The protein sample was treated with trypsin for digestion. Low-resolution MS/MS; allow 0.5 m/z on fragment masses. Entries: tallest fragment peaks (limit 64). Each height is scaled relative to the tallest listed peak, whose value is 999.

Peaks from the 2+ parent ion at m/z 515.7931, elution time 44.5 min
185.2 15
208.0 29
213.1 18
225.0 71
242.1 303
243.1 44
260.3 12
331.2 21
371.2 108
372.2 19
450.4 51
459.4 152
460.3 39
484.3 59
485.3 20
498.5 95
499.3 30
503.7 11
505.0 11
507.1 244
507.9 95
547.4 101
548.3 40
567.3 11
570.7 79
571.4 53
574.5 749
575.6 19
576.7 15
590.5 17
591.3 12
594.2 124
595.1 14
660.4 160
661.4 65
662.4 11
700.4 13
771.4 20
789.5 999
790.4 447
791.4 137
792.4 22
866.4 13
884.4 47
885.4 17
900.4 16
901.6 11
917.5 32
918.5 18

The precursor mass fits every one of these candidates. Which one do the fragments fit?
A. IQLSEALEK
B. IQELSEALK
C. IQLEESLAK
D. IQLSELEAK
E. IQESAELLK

Choice B, IQELSEALK.

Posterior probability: 99%
Annotated peaks: b2-17 (225.0); b2 (242.1); y3 (331.2); b3 (371.2); b3 iso1 (372.2); y8-18^2 (450.4); y8^2 (459.4); b4 (484.3); b4 iso1 (485.3); p-18^2 (507.1); y5 (547.4); y5 iso1 (548.3); b5 (571.4); y6 (660.4); y6 iso1 (661.4); b6 (700.4); y7 (789.5); y7 iso1 (790.4); b8 (884.4); b8 iso1 (885.4); y8 (917.5); y8 iso1 (918.5)